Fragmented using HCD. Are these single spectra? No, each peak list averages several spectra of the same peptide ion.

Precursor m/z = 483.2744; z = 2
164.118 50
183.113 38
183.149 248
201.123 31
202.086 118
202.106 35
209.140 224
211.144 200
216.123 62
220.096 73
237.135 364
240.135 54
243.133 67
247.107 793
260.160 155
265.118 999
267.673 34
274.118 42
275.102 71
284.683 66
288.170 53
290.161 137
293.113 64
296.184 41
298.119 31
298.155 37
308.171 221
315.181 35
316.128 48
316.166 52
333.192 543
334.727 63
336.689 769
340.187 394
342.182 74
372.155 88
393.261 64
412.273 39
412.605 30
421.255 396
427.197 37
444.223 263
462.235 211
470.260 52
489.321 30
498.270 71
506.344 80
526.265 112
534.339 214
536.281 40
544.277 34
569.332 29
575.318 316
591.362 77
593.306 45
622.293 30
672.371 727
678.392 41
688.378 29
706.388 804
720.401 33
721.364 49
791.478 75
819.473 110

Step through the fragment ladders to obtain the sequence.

The uncharged mass of the precursor at m/z 483.2744 (2+) is 964.534 Da.

b series, reading in from the N-terminus, initial value a proton (1.007):
b2 237.135: +236.128 = a gap that fits H + V (order open)
b3 308.171: +71.036 = A
b4 421.255: +113.084 = L/I
b5 534.339: +113.084 = L/I
b6 591.362: +57.023 = G
b7 706.388: +115.026 = D
b8 819.473: +113.085 = L/I
Final b -> MH+ less water: 128.06 = Q

Combined: <gap 236.128>ALLGDLQ. These steps give only the mass of each gap. L stands for leucine or isoleucine, which have the same mass.

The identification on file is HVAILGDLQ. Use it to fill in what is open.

236.128 Da is HV, whose residues add up to 236.127.
Total: 964.534 Da calculated, 964.534 Da from the precursor.

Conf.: confident
Identified fragments: y2 = 260.160, b2 = 237.135, b3 = 308.171, b4 = 421.255, b5 = 534.339, b5 2+ = 267.673, b6 = 591.362, b6 2+ = 296.184, b7 = 706.388, b8 = 819.473, y2-NH3 = 243.133, b3-H2O = 290.161, b7-H2O = 688.378, a2 = 209.140, a4 = 393.261, a5 = 506.344, a7 = 678.392, a8 = 791.478